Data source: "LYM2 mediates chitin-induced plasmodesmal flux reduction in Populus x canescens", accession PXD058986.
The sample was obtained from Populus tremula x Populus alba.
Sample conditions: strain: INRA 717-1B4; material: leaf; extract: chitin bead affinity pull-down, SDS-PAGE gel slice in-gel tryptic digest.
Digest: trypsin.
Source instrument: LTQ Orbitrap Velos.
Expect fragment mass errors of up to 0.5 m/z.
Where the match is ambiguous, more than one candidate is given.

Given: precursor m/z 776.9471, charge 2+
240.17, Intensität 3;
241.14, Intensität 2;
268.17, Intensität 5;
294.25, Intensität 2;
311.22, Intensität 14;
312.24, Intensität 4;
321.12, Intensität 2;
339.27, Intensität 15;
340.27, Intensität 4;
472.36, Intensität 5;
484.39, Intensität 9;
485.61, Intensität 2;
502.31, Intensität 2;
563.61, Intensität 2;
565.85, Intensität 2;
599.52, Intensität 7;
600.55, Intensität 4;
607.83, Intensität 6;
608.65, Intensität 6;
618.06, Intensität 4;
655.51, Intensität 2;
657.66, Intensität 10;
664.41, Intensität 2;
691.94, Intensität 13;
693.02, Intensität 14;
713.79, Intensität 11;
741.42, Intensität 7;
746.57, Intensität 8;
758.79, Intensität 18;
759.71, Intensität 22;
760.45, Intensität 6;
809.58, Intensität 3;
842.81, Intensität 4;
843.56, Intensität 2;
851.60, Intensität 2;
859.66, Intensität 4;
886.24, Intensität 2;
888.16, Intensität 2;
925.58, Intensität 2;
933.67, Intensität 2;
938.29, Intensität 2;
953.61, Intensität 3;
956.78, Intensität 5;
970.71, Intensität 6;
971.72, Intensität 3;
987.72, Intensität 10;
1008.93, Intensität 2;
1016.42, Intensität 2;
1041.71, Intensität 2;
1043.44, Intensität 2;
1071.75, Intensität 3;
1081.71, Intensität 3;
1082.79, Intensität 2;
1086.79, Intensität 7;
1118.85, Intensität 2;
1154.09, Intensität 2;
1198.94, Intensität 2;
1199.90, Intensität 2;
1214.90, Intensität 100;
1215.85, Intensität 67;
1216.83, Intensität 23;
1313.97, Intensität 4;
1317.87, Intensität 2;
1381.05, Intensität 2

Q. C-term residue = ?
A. R = arginine.

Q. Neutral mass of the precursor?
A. M = (m/z − 1.00728) × 2 = 1551.880 Da.

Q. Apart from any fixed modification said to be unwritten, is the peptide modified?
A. None.

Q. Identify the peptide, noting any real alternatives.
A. APAVPFQEIQAILR
P(correct): 0.99
Alternatives: none

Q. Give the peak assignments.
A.
m/z 1214.90: y10
m/z 1215.85: y10 M+1
m/z 339.27: b4
m/z 693.02: y12++
m/z 311.22: a4
m/z 713.79: y6
m/z 657.66: y11++
m/z 970.71: y8
m/z 472.36: y4
m/z 1313.97: y11
m/z 842.81: y7
m/z 240.17: b3
m/z 1081.71: b10
m/z 971.72: y8 M+1
m/z 1082.79: b10 M+1

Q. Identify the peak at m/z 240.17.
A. mz=240.17; ion=b3; description=the first 3 residues (APA), charge 1+

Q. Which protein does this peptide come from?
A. Putative aarF domain-containing protein kinase (D5086_0000221980, A0A4U5P7H8), residues 173 to 186.

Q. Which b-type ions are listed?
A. b3, b4 and b10.

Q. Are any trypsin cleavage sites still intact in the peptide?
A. No site was missed.